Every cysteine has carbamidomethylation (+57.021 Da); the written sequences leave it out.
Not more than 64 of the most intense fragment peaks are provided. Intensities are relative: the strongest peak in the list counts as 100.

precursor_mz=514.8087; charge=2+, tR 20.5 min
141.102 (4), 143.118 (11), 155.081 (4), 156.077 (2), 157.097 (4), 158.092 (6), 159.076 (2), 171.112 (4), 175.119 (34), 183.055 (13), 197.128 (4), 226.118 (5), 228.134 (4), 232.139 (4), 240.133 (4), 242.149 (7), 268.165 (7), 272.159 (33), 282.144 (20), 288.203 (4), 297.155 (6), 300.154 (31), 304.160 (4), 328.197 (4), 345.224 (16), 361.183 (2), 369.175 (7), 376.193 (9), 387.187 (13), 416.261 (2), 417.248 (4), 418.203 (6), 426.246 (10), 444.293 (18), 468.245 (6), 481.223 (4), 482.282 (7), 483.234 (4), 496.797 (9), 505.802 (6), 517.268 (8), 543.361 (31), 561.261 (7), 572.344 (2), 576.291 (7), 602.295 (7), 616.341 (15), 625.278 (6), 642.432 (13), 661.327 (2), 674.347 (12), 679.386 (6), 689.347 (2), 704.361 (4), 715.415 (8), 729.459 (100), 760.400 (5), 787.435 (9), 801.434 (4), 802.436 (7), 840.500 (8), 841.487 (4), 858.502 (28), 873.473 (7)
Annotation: y1 175.119, y3 345.224, y4 444.293, y5 543.361, y6 642.432, y7 729.459, y8 858.502, b1 171.112, b2 300.154, b3 387.187, y1-17 158.092, y3-17 328.197, y8-18 840.500, b2-18 282.144, b3-18 369.175, b4-18 468.245, a1 143.118, a2 272.159, precursor-18^2+ 505.802
Peptide matches: {"(+42.01)-KESVVVAVR": "99%"}
Modified residues: acetylation on the N-terminus
Molecular formula: C45H81N13O14
Explained intensity: 60%
Taxon: Homo sapiens
Neutral mass: 1027.603 Da
Residues the ladder does not order: A7-V8

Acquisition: Organism: Homo sapiens. Experimental condition: run type: fraction series; strain: Jurkat; material: cell lysate; extract: ubiquitinated peptides (COFRADIC enrichment); method: Q Exactive. The proteins had been digested by trypsin. Dissociation method: HCD.